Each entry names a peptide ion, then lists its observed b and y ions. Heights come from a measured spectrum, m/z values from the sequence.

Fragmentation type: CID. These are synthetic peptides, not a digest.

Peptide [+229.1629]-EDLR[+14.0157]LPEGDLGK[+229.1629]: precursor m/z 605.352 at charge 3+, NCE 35
1057.609,2(y8) 944.525,8(y7)
847.472,2(y6) 757.441,1(b4)
728.422,8(y11 2+) 719.891,6(b11 2+)
718.430,12(y5) 691.380,1(b10 2+)
670.909,100(y10 2+) 661.408,4(y4)
634.838,56(b9 2+) 614.367,2(y9 2+)
587.324,10(b3) 577.324,10(b8 2+)
548.814,11(b7 2+) 546.381,34(y3)
529.308,5(y8 2+) 484.292,1(b6 2+)
474.240,74(b2) 472.766,16(y7 2+)
435.766,2(b5 2+) 433.297,11(y2)
379.224,7(b4 2+) 376.276,6(y1)
359.213,4(b1) 273.694,1(y3 2+)
188.642,1(y1 2+)

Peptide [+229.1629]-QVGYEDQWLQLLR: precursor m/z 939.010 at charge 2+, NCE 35
1702.900,10(b12) 1589.816,9(b11)
1519.790,35(y12) 1476.732,10(b10)
1420.722,49(y11) 1363.700,9(y10)
1348.673,13(b9) 1235.589,13(b8)
1200.637,14(y9) 1071.595,19(y8)
1049.510,23(b7) 956.568,100(y7)
921.452,97(b6) 828.509,7(y6)
806.425,22(b5) 677.382,14(b4)
642.430,8(y5) 529.346,6(y4)
514.319,13(b3) 457.297,20(b2)
401.287,3(y3) 358.229,34(b1)

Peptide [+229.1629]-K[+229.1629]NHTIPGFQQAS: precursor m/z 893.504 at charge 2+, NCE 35
1481.863,1(b9) 1353.804,4(b8)
1206.736,2(b7) 1199.580,2(y11)
1085.537,1(y10) 1052.662,100(b5)
939.578,14(b4) 847.431,8(y8)
840.983,51(b11 2+) 838.530,9(b3)
805.464,34(b10 2+) 741.435,19(b9 2+)
734.347,81(y7) 701.471,5(b2)
677.406,7(b8 2+) 603.872,4(b7 2+)
587.428,4(b1)

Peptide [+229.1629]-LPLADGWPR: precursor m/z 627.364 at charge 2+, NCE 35
1079.609,1(b8) 982.556,10(b7)
911.473,78(y8) 814.421,2(y7)
796.477,4(b6) 739.455,80(b5)
701.337,3(y6) 553.391,4(b3)
515.273,100(y4) 456.240,1(y8 2+)
343.254,29(b1) 315.653,12(y5 2+)
272.172,3(y2)

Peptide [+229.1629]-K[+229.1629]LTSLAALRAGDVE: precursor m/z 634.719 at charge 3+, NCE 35
1202.638,10(y12) 1101.590,30(y11)
1014.558,20(y10) 901.474,50(y9)
878.048,20(b13 2+) 830.437,40(y8)
828.514,60(b12 2+) 759.400,20(y7)
706.971,10(b9 2+) 646.315,10(y6)
587.428,10(b1) 572.379,80(b7 2+)
536.860,100(b6 2+) 501.342,80(b5 2+)
490.214,20(y5) 444.800,80(b4 2+)
401.284,60(b3 2+) 350.760,20(b2 2+)
294.218,30(b1 2+)

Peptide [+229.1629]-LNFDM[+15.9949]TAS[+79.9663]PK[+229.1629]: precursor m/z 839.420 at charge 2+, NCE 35
1335.585,2(y9) 1302.564,2(b9)
1205.511,2(b8) 1038.513,4(b7)
967.476,3(b6) 959.447,11(y6)
866.428,2(b5) 812.412,4(y5)
719.393,27(b4) 711.364,5(y4)
640.327,3(y3) 611.275,1(y8 2+)
604.366,2(b3) 473.328,100(y2)
457.297,2(b2) 376.276,10(y1)
343.254,4(b1)

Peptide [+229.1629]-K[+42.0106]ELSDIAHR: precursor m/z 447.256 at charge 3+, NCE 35
1028.583,4(b7) 957.545,4(b6)
844.461,57(b5) 811.442,1(y7)
729.434,13(b4) 698.358,33(y6)
642.402,39(b3) 611.326,52(y5)
583.324,5(b8 2+) 529.318,88(b2)
514.795,2(b7 2+) 496.299,39(y4)
479.276,7(b6 2+) 470.746,1(y8 2+)
422.734,14(b5 2+) 406.225,6(y7 2+)
400.276,16(b1) 383.215,100(y3)
365.221,2(b4 2+)